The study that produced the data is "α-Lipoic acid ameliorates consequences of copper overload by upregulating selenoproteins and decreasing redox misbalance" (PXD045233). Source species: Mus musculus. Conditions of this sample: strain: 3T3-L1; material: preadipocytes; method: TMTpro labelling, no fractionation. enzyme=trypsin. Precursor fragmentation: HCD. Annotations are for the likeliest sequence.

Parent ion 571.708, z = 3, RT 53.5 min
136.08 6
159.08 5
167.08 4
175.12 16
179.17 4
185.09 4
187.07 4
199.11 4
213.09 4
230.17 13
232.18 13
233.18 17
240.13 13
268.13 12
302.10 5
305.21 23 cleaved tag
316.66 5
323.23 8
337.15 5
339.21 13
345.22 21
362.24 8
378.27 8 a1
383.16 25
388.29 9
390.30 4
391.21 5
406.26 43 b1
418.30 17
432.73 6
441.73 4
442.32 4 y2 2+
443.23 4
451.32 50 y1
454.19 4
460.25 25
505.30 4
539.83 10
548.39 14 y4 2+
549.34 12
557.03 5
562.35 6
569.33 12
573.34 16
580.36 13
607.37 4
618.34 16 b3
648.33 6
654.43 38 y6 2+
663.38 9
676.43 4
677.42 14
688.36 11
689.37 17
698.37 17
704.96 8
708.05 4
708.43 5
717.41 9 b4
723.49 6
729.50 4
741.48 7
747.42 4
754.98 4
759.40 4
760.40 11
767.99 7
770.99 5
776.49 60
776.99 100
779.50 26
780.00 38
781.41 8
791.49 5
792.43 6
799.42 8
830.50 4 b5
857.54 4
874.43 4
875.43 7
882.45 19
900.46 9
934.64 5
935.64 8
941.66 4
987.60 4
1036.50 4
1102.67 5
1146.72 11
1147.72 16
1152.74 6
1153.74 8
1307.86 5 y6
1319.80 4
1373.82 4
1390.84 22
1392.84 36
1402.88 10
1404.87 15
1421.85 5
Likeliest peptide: [+304.2071]-TPDVLK[+304.2071]K[+304.2071] (prob. 95%)
PTMs: a TMTpro tag on the N-terminus, a TMTpro tag on K6 and a TMTpro tag on K7 | Monoisotopic mass: 1712.1018 Da | Explained intensity: 18% | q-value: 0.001 | Species: Mus musculus | Observed mass: 1712.102 Da | Residues whose order the peaks leave open: P2-D3